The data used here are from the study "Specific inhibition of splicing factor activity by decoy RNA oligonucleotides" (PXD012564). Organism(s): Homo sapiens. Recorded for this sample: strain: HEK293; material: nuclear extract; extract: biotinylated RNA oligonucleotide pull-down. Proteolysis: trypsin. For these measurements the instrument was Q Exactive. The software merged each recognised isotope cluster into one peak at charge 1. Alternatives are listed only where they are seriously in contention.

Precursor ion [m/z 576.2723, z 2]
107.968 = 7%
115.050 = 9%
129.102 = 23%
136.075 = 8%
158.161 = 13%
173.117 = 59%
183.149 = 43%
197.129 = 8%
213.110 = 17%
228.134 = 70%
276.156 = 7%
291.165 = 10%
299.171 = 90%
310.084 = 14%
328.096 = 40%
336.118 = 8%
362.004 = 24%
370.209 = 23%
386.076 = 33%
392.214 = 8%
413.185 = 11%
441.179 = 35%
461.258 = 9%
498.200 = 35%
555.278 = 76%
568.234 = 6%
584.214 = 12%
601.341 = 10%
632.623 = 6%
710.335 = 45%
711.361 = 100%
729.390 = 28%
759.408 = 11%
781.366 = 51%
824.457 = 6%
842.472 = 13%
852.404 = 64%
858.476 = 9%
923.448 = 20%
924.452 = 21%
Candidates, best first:
1) C(pyrocam)SPIGVYTSGK: 75%
2) something else: 25%
Fragment assignments:
* 129.102 = y1-H2O
* 136.075 = imm Y
* 291.165 = y3
* 310.084 = b3-H2O
* 328.096 = b3
* 392.214 = y4
* 413.185 = a4
* 441.179 = b4
* 461.258 = y9²⁺
* 498.200 = b5
* 555.278 = y5
* 711.361 = y7
* 824.457 = y8